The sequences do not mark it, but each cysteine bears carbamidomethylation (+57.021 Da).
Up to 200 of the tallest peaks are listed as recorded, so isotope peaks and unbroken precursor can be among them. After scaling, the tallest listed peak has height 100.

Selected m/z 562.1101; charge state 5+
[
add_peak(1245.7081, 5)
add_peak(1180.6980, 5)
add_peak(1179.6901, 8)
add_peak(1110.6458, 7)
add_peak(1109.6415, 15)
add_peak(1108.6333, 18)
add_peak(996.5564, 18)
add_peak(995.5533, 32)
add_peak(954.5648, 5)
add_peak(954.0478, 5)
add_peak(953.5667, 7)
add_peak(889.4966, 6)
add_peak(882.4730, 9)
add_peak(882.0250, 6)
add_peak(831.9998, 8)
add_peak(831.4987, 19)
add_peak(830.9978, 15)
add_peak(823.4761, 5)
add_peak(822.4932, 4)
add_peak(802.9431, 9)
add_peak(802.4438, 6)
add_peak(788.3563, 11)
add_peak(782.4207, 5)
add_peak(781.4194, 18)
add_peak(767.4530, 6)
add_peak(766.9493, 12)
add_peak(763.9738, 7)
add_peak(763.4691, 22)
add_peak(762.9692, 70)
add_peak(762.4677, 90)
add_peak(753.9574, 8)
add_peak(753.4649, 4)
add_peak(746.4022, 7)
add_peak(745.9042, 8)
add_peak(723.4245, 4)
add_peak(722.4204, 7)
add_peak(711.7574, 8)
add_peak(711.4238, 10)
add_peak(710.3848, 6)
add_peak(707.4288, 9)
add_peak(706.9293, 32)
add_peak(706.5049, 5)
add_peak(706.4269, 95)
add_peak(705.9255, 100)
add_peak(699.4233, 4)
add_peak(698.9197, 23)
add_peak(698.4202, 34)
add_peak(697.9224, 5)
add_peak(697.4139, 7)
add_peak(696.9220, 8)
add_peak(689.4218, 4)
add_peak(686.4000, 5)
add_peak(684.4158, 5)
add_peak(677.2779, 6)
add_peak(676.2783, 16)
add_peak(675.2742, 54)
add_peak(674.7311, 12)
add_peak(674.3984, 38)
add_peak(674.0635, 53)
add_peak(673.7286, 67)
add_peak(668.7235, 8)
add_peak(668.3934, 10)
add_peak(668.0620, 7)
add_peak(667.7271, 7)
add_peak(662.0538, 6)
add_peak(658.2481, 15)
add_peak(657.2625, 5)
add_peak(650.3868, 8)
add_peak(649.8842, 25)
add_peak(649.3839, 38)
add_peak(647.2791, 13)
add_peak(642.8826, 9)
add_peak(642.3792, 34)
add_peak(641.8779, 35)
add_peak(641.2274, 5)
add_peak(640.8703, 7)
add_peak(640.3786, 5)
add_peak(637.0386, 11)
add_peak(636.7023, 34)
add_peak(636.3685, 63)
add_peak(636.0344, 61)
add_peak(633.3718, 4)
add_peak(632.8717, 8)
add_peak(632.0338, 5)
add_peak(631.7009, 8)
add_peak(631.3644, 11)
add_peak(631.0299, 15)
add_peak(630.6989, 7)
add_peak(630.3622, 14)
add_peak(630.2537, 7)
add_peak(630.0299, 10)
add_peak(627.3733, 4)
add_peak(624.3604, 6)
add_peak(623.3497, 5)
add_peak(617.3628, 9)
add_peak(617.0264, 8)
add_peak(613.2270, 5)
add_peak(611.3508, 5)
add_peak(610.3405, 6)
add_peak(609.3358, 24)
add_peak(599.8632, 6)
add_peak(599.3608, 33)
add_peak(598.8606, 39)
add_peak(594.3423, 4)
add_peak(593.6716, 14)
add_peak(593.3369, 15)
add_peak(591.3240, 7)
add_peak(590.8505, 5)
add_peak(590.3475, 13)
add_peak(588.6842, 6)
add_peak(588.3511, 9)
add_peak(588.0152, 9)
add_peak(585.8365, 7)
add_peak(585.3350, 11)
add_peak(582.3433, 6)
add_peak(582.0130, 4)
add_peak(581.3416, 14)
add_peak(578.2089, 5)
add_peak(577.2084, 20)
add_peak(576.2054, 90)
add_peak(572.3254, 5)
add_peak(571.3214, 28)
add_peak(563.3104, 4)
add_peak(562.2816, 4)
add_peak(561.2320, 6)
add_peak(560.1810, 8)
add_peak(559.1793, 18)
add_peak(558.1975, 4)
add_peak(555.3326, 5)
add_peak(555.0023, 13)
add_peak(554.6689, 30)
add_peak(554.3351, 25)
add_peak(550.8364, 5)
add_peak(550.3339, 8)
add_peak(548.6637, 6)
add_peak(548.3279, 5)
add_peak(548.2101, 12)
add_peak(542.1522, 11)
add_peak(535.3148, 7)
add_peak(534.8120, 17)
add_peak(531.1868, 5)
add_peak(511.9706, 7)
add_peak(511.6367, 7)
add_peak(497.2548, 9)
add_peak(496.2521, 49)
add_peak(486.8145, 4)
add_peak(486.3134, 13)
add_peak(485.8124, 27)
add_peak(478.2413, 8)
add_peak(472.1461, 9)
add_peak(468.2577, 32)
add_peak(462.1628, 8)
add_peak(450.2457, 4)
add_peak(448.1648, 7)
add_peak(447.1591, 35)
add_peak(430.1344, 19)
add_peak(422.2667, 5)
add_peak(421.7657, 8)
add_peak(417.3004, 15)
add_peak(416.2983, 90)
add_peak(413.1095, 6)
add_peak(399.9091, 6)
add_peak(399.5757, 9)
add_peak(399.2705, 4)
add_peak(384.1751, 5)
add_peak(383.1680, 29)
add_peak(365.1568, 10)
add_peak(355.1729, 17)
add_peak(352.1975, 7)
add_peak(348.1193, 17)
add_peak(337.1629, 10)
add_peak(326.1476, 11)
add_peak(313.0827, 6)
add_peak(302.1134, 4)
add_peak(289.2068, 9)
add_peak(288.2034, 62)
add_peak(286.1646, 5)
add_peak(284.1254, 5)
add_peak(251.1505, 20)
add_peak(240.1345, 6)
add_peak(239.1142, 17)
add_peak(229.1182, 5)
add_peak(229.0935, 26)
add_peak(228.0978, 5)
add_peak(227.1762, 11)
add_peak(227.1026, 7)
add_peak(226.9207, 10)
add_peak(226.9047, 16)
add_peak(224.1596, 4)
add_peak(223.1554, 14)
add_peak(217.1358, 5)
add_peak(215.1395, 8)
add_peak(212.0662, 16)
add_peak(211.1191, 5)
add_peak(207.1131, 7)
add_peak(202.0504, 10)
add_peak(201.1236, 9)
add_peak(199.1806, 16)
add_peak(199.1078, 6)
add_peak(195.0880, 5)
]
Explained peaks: 416.2983 y3 +LRK, 485.8124 y8^2+, 550.3339 y9^2+ +E, 598.8606 y10^2+ +P, 399.5757 y10^3+, 649.3839 y11^2+ +T, 705.9255 y12^2+ +L, 762.4677 y13^2+ +I, 830.9978 y14^2+ +H, 554.3351 y14^3+, 588.0152 y15^3+ +T, 617.0264 y16^3+ +S, 636.0344 y17^3+ +G, 673.7286 y18^3+ +L, 711.4238 y19^3+ +I, 229.0935 b2 +NN, 447.1591 b3 +W[Dioxidation], 576.2054 b4 +E, 675.2742 b5 +V, 788.3563 b6 +I, 399.2705 y3-17, 1179.6901 y10-17, 590.3475 y10-17^2+, 640.3786 y11-18^2+, 640.8703 y11-17^2+, 696.9220 y12-18^2+, 697.4139 y12-17^2+, 753.4649 y13-18^2+, 753.9574 y13-17^2+, 212.0662 b2-17, 430.1344 b3-17, 558.1975 b4-18, 559.1793 b4-17, 657.2625 b5-18, 658.2481 b5-17, 548.2101 a4, 647.2791 a5, 199.1078 internal TP, 199.1806 internal IL-28, 201.1236 internal EV-28, 211.1191 internal TH-28, 215.1395 internal LT, 223.1554 internal HI-28, 227.1026 internal PE, 227.1762 internal IL, 229.1182 internal EV, 239.1142 internal TH, 251.1505 internal HI, 284.1254 internal PEG, 326.1476 internal STH, 348.1193 internal W[Dioxidation]E, 352.1975 internal THI, 383.1680 internal GSTH, 462.1628 internal NW[Dioxidation]E, 561.2320 internal NW[Dioxidation]EV, 224.1596 internal HI-28 13C, 384.1751 internal GSTH 13C, 399.9091 y10^3+ 13C, 417.3004 y3 13C, 448.1648 b3 13C, 486.3134 y8^2+ 13C, 486.8145 y8^2+ 13C2, 550.8364 y9^2+ 13C, 554.6689 y14^3+ 13C, 555.0023 y14^3+ 13C2, 555.3326 y14^3+ 13C3, 560.1810 b4-17 13C, 577.2084 b4 13C, 578.2089 b4 13C2, 588.3511 y15^3+ 13C, 588.6842 y15^3+ 13C2, 590.8505 y10-17^2+ 13C, 599.3608 y10^2+ 13C, 599.8632 y10^2+ 13C2, 617.3628 y16^3+ 13C, 636.3685 y17^3+ 13C, 636.7023 y17^3+ 13C2, 637.0386 y17^3+ 13C3, 649.8842 y11^2+ 13C, 650.3868 y11^2+ 13C2, 674.0635 y18^3+ 13C, 674.3984 y18^3+ 13C2, 674.7311 y18^3+ 13C3, 676.2783 b5 13C, 677.2779 b5 13C2, 706.4269 y12^2+ 13C, 706.9293 y12^2+ 13C2, 707.4288 y12^2+ 13C3, 711.7574 y19^3+ 13C, 762.9692 y13^2+ 13C, 763.4691 y13^2+ 13C2, 763.9738 y13^2+ 13C3, 831.4987 y14^2+ 13C, 831.9998 y14^2+ 13C2, 1180.6980 y10-17 13C
Potential peptides:
1. NNW[Dioxidation]EVILGSTHILTPEGLLRDLRK (confidence 0.90)
Modified residues: dioxidation on W3; Theoretical neutral mass: 2805.5137 Da; Error: +0.1 ppm; Bonds covered: 16 of 23; From protein: Sec1-like protein (O62547)

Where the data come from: Sampled organism(s): Doryteuthis pealeii. The protease used was trypsin. MS2 spectra: HCD, acquired on Orbitrap Exploris 480.